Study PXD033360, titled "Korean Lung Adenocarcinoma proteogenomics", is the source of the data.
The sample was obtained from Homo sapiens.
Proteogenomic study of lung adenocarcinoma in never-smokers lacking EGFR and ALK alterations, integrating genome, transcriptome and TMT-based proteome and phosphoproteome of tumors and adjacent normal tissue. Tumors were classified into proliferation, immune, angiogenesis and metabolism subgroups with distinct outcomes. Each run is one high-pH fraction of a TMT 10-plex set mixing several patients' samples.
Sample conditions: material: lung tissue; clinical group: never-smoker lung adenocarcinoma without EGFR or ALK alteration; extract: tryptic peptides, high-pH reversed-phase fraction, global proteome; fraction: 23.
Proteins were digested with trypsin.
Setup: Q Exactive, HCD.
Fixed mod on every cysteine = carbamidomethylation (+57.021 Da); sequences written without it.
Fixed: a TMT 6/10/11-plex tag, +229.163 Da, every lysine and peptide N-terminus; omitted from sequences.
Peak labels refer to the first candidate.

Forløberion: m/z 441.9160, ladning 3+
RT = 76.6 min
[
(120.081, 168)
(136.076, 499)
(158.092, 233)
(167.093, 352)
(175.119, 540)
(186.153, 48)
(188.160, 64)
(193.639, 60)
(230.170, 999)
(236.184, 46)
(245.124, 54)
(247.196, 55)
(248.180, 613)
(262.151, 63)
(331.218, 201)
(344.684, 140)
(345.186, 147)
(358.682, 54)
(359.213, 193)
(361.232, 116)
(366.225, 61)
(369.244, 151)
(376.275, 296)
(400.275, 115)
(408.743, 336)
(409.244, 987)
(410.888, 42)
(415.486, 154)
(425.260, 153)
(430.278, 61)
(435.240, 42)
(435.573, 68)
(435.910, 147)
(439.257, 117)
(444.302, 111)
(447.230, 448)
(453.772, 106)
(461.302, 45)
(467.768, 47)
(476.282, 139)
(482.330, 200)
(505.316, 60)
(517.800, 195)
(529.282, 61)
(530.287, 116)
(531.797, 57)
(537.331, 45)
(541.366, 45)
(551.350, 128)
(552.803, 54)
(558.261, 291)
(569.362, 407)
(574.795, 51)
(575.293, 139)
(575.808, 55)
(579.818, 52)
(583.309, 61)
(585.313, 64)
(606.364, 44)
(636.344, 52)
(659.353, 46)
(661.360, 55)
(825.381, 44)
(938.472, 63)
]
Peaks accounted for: y1 (175.12); y2 (262.15); y4 (447.23); y5 (575.29); y7 (825.38); y8 (938.47); b1^2+ (193.64); b5^2+ (439.26); b6^2+ (467.77); b7^2+ (531.80); y1-17 (158.09); y2-17 (245.12); y5-17 (558.26); b2-17 (482.33); b3-17 (569.36); b4-18^2+ (366.23); prec-18^3+ (435.91); imm Y (136.08); whole tag (230.17)
Putative IDs: {"RLSYQGQSR": "secure, 99%"}
Modified residues: only the fixed ones | Formula: C53[13C]4H95N18[15N]O17 | Intensity explained: 42% | Backbone bonds with an ion: 7 of 8 | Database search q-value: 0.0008 | Species: Homo sapiens